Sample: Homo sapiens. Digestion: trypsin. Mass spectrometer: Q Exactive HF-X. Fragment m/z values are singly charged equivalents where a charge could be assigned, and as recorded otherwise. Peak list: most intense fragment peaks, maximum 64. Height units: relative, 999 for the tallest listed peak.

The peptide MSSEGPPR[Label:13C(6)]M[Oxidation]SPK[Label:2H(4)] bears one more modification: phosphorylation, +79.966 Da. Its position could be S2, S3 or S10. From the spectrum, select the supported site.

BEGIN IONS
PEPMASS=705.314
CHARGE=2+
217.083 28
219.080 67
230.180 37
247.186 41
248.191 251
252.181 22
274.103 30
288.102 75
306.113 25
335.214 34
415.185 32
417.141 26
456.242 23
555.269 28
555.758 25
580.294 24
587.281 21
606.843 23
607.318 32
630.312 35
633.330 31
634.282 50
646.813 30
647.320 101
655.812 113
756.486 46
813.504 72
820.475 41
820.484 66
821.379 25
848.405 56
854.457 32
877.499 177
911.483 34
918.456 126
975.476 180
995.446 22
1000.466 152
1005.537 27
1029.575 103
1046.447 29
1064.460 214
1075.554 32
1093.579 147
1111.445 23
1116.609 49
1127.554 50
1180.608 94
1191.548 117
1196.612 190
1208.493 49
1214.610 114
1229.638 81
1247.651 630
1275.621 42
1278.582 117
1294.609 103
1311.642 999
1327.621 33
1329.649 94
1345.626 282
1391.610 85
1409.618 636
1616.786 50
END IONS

The ions b8 at 848.405, y7 at 918.456 and y8 at 975.476 fit S10 and not S3. Evidence: y7 at 918.456, y8 at 975.476 and y10 at 1191.548. Fits S10. Does not fit S2. The site turns out to be S10: MSSEGPPR[Label:13C(6)]M[Oxidation]S[Phospho]PK[Label:2H(4)].

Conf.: firm, 99%
Ions assigned: {"y2": 248.191, "y3": 415.185, "y7": 918.456, "y8": 975.476, "y10": 1191.548, "y11": 1278.582, "b2": 219.080, "b3": 306.113, "b8": 848.405, "b9": 995.446, "y2-H2O": 230.180, "y7-H3PO4": 820.475, "y7-CH4SO": 854.457, "y8-H3PO4": 877.499, "y8-CH4SO": 911.483, "y10-H3PO4": 1093.579, "y10-CH4SO": 1127.554, "y11-H3PO4": 1180.608, "b3-H2O": 288.102, "b4-H2O": 417.141, "b10-H3PO4": 1064.460, "parent": 1409.618, "internal SEG": 274.103}